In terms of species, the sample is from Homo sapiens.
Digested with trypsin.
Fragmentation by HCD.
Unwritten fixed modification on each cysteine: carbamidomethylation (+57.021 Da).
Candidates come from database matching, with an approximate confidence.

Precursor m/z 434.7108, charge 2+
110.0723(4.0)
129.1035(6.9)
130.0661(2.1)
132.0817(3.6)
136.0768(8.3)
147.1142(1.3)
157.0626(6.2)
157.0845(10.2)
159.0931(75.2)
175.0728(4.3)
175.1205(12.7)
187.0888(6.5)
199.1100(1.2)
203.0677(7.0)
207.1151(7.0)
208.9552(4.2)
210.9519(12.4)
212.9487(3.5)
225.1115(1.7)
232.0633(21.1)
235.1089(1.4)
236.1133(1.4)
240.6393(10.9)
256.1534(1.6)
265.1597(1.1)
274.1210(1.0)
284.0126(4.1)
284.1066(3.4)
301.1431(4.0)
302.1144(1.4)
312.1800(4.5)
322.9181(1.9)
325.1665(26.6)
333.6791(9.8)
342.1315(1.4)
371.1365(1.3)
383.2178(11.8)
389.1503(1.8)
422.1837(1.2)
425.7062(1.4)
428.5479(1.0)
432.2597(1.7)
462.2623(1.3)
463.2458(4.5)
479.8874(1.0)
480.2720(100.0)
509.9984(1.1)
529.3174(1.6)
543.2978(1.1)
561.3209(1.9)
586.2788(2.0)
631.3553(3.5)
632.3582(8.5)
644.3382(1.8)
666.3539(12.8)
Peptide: SDWPAHR
Confidence: almost certain
PTMs: none
Formula: C38H53N13O11
Calculated mass: 867.3987 Da
Explained intensity: 67%
Cleavages seen: 5 of 6
Neutral mass: 867.407 Da
Order taken from the database: S1-D2
Matched peaks: y1 (175.1205), y2 (312.1800), y3 (383.2178), y4 (480.2720), y4++ (240.6393), y5 (666.3539), y5++ (333.6791), b2 (203.0677), b3 (389.1503), y4-H2O (462.2623), y4-NH3 (463.2458), y5-NH3++ (325.1665), b3-H2O (371.1365), a2 (175.0728), parent-H2O++ (425.7062), internal DW-CO (274.1210), internal DW (302.1144), H immonium (110.0723), W immonium (159.0931)